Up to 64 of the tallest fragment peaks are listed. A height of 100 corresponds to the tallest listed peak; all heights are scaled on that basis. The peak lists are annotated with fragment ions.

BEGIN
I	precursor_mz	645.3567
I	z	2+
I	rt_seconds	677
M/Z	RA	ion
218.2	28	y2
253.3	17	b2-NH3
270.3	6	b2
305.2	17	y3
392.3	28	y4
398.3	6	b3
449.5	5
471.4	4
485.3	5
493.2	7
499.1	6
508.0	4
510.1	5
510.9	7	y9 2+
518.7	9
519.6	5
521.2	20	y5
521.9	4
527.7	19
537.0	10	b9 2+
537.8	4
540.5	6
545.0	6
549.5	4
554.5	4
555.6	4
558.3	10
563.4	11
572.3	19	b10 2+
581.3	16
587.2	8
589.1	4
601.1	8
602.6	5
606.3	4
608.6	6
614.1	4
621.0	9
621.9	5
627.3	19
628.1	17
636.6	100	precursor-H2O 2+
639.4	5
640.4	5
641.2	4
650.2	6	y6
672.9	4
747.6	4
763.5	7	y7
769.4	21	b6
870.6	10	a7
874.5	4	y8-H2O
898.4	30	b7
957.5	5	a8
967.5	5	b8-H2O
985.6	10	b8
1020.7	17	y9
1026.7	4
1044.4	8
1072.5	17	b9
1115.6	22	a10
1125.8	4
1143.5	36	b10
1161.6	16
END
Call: LRKELEESSAK
Confidence: very high, 99%
Close rivals: none close
Modified residues: none; Formula: C54H96N16O20; Matched intensity: 62%; Backbone bonds with an ion: 9 of 10; Protein's organism: Caenorhabditis elegans; Neutral mass: 1288.699 Da

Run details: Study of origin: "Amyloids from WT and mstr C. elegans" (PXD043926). The sample was taken from Caenorhabditis elegans. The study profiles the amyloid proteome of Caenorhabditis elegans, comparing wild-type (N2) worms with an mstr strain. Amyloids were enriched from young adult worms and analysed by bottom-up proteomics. Protease used: trypsin. Spectra were recorded on Orbitrap Fusion Lumos using HCD fragmentation. Fragments were measured at unit resolution, so match them within 0.5 m/z.